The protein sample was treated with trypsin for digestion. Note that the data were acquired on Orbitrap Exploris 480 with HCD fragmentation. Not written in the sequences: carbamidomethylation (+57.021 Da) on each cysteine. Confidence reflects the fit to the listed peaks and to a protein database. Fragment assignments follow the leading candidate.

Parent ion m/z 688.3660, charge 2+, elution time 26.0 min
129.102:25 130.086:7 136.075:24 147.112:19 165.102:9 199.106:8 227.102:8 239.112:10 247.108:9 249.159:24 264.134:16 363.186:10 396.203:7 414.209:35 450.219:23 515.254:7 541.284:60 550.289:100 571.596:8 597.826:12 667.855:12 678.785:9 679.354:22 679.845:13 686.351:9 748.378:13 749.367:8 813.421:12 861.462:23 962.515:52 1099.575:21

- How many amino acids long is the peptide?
  Its length is 12 residues.

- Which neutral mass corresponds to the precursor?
  1374.717 Da, where the mass equals 2 times (m/z − 1.00728).

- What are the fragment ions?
  147.112,y1 +K
363.186,y3 +SE
450.219,y4 +S
748.378,y7 +NAI
861.462,y8 +L
962.515,y9 +T
1099.575,y10 +H
550.289,y10^2
414.209,b3 +YLH
515.254,b4 +T
813.421,b7 +LNA
129.102,y1-18
130.086,y1-17
541.284,y10-18^2
597.826,y11-18^2
396.203,b3-18
249.159,a2
679.354,precursor-18^2
679.845,precursor-17^2
239.112,int(HT)
136.075,immonium Y

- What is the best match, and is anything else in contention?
  YLHTLNAISSEK
Conf.: 99%

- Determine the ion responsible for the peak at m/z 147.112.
  The m/z 147.112 peak is y1, meaning the last residue (K), charge 1+.

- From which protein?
  Stomatin-1 (sto-1, Q19200), residues 261 to 272.